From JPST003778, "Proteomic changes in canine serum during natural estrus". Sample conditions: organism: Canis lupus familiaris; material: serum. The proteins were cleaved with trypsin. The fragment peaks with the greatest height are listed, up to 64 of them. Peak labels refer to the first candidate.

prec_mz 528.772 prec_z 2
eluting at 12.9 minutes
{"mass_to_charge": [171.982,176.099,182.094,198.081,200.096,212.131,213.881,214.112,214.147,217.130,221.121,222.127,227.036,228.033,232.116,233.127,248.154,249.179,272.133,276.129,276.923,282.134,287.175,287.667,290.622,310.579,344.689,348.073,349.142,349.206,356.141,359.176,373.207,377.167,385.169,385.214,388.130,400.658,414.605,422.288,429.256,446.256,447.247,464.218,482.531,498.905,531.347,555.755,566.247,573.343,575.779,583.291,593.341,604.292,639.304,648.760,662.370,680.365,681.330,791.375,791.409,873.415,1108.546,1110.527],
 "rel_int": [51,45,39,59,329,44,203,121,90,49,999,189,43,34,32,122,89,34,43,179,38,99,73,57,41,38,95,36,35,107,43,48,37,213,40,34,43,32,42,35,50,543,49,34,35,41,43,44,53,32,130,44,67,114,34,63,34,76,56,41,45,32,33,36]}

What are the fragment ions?
349.206 -> y3, 359.176 -> b3-H2O, 446.256 -> y4, 464.218 -> b4, 593.341 -> y5, 680.365 -> y6, 791.375 -> b7-H2O, 791.409 -> y7-NH3

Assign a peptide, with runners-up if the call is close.
TFQSFPTTK
Estimated probability: 95%

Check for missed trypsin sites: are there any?
None present.

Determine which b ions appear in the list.
b4.